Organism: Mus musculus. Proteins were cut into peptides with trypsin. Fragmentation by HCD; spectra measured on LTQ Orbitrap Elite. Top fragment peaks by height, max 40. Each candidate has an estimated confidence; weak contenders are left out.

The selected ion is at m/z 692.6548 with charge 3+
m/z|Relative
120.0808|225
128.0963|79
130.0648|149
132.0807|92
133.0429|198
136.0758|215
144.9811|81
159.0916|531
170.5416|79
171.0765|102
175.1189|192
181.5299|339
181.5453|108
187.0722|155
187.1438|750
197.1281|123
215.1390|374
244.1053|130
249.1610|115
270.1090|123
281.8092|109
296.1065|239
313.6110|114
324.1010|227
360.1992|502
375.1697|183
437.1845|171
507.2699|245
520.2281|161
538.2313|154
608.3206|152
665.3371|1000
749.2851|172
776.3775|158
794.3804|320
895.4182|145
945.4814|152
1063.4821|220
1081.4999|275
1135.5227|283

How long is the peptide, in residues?
19 residues.

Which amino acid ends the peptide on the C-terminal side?
R, arginine.

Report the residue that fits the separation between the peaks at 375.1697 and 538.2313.
The spacing comes out at 163.0616. That corresponds to tyrosine (Y), residue mass 163.0633.

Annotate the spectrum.
175.1189 -> y1+ +R, 360.1992 -> y4+ +GAG, 507.2699 -> y5+ +F, 608.3206 -> y6+ +T, 665.3371 -> y7+ +G, 794.3804 -> y8+ +Q[+0.9840], 1081.4999 -> y11+ +GET, 215.1390 -> b2+ +TI, 375.1697 -> b3+ +C[+57.0215], 538.2313 -> b4+ +Y, 1063.4821 -> y11-H2O+, 197.1281 -> b2-H2O+, 520.2281 -> b4-H2O+, 187.1438 -> a2+, 187.0722 -> int(GE), 296.1065 -> int(C[+57.0215]Y-CO), 324.1010 -> int(C[+57.0215]Y), 437.1845 -> int(IC[+57.0215]Y), 120.0808 -> immonium F, 133.0429 -> immonium C(cam), 136.0758 -> immonium Y, 159.0916 -> immonium W

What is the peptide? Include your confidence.
TIC[+57.0215]YITGWGETQ[+0.9840]GTFGAGR 99%

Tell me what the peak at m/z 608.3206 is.
m/z 608.3206: y6+, the last 6 residues (TFGAGR), charge 1+.

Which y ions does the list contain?
y1, y4, y5, y6, y7, y8 and y11.

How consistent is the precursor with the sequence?
The m/z calculates to 692.6546, so the error is +0.4 ppm.

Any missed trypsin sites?
Missed sites: 0.